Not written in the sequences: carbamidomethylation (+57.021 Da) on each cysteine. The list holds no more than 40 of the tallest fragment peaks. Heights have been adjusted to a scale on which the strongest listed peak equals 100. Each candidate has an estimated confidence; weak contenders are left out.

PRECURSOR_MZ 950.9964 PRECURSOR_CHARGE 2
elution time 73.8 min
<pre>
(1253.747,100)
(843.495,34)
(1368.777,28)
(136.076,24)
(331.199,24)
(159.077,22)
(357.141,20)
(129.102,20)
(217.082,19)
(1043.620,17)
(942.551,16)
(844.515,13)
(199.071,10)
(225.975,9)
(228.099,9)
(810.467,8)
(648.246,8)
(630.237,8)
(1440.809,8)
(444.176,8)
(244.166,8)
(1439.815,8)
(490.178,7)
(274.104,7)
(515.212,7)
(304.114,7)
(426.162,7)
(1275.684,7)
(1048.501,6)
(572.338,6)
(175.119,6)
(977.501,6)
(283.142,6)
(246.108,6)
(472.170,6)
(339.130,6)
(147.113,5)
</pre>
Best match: SASESADPLTVSALQISPK - firm
Modifications: none
Chemical formula: C81H137N21O31
Precursor mass error: -0.4 ppm
Cleavages seen: 11 of 18
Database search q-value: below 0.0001
Protein match: MI domain-containing protein (LOC101258853, A0A3Q7G6Q9)
Organism: Solanum lycopersicum
Order taken from the database: S1-A2, E4-S5, P8-L9, T10-V11, S12-L14, Q15-I16
Peaks accounted for:
129.102 y1-H2O+
147.113 y1+
159.077 b2+
199.071 int. SE-H2O
217.082 int. SE
228.099 b3-H2O+
244.166 y2+
246.108 b3+
274.104 int. SAD
304.114 int. SES
331.199 y3+
357.141 b4-H2O+
444.176 b5-H2O+
515.212 b6-H2O+
572.338 y5+
630.237 b7-H2O+
648.246 b7+
843.495 y8+
1043.620 y10+
1253.747 y12+
1368.777 y13+
1439.815 y14+
1440.809 y14+ 13C

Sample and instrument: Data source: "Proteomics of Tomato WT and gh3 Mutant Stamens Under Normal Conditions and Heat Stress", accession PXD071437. The sample is from Solanum lycopersicum. Experimental condition: strain: Micro-Tom; material: stamens from 10 mm floral buds. Digestion was done with trypsin. Recorded on Q Exactive.